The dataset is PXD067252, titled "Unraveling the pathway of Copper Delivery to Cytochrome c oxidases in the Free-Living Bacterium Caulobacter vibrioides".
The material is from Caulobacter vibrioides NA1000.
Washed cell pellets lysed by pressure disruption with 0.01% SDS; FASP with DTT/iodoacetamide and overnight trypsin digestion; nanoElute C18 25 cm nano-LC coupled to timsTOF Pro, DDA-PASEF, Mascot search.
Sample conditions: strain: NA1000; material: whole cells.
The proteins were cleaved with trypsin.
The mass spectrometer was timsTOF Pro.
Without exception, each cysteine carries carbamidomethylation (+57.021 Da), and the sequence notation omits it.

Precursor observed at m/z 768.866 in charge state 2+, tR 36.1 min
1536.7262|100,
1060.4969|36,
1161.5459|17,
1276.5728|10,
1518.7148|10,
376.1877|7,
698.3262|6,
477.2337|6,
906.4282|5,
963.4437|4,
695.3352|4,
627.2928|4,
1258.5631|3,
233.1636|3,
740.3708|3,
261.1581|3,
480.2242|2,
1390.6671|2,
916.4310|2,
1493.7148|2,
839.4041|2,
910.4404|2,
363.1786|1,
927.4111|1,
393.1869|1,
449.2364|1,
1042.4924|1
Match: FLDTPGHAAFSSMR - 99%
Modified residues: none | Molecular formula: C68H101N19O20S | Theoretical neutral mass: 1535.7191 Da | Explained intensity: 92% | Bonds covered: 10 of 13 | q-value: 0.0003 | Measured neutral mass: 1535.717 Da | Specificity: one end was not made by the enzyme
Fragment assignments:
1536.7262|100 p,
1060.4969|36 y10,
1161.5459|17 y11,
1276.5728|10 y12,
1518.7148|10 none,
376.1877|7 b3,
698.3262|6 y6,
477.2337|6 b4,
906.4282|5 y8,
963.4437|4 y9,
695.3352|4 y13²⁺,
627.2928|4 y5,
1258.5631|3 y12-H2O,
233.1636|3 a2,
740.3708|3 none,
261.1581|3 b2,
480.2242|2 y4,
1390.6671|2 none,
916.4310|2 none,
1493.7148|2 none,
839.4041|2 b8,
910.4404|2 b9,
363.1786|1 int PGHA,
927.4111|1 none,
393.1869|1 y3,
449.2364|1 a4,
1042.4924|1 y10-H2O